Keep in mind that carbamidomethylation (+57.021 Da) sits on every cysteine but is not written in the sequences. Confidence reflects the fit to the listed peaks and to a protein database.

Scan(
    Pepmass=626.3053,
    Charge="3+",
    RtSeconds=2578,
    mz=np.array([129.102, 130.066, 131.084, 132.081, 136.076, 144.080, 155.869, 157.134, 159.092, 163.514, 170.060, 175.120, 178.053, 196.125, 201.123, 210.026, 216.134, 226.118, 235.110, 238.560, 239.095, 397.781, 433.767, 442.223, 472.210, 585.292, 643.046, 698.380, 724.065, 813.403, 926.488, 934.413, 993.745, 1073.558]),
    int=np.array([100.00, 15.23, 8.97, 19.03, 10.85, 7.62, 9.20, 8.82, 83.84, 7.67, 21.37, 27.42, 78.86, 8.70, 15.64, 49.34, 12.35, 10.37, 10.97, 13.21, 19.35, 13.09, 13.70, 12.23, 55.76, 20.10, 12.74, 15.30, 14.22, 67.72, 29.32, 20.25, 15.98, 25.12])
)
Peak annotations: 159.09 [Imm-W], 175.12 [y1], 216.13 [internal SK], 472.21 [y3], 585.29 [y4], 698.38 [y5], 813.40 [y6], 926.49 [y7], 1073.56 [y8]
Ranking:
#1 WGTDESKFIDILCHR - 99%
Calculated monoisotopic mass: 1875.8938 Da
Explained intensity: 39%
Bond coverage: 7 of 14
Species: Salmo salar
Order not fixed by the main ion series: W1-K7, C13-H14

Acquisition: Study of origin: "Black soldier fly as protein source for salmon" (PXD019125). Species sampled: Salmo salar. The study tested how diets with graded levels of black soldier fly larvae meal or paste, replacing part of the protein of a fishmeal and plant protein control diet, affect gut health, immune response and the skin mucus proteome of pre-smolt Atlantic salmon. Seven diets (two controls, three larvae meal levels, two larvae paste levels) were fed to triplicate tanks for seven weeks, and skin mucus from three fish per diet was analysed by label-free proteomics. Sample conditions: material: skin mucus; time: 7 weeks of feeding. Digestion: trypsin. The peptide ions were fragmented by HCD; the mass spectrometer was Q Exactive.